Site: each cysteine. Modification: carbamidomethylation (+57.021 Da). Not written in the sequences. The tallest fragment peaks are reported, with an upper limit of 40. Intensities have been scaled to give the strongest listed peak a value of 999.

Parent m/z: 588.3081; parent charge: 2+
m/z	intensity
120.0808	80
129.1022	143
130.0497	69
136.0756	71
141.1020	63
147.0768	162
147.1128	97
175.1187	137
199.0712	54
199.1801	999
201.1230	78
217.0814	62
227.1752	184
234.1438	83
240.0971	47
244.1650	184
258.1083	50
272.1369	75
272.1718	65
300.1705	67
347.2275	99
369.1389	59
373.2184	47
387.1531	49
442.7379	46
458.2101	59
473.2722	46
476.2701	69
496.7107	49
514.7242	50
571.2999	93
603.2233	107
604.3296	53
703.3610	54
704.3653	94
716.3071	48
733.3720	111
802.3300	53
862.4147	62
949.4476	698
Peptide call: LISEEQELSK (confidence 90%)
Elemental formula: C50H86N12O20
Monoisotopic mass: 1174.6081 Da
Precursor mass error: -5.5 ppm
Backbone bonds with an ion: 8 of 9
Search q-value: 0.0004
Precursor neutral mass: 1174.602 Da
Residues the ladder does not order: none
Fragment matches: [(129.1022, "y1-18"), (147.1128, "y1"), (199.0712, "SE-18 internal"), (199.1801, "a2"), (201.1230, "IS internal"), (217.0814, "SE internal"), (227.1752, "b2"), (234.1438, "y2"), (240.0971, "EQ-18 internal"), (258.1083, "EQ internal"), (347.2275, "y3"), (369.1389, "EEQ-18 internal"), (387.1531, "EEQ internal"), (476.2701, "y4"), (604.3296, "y5"), (733.3720, "y6"), (862.4147, "y7"), (949.4476, "y8")]

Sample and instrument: The protease used was trypsin. Setup: Q Exactive, HCD.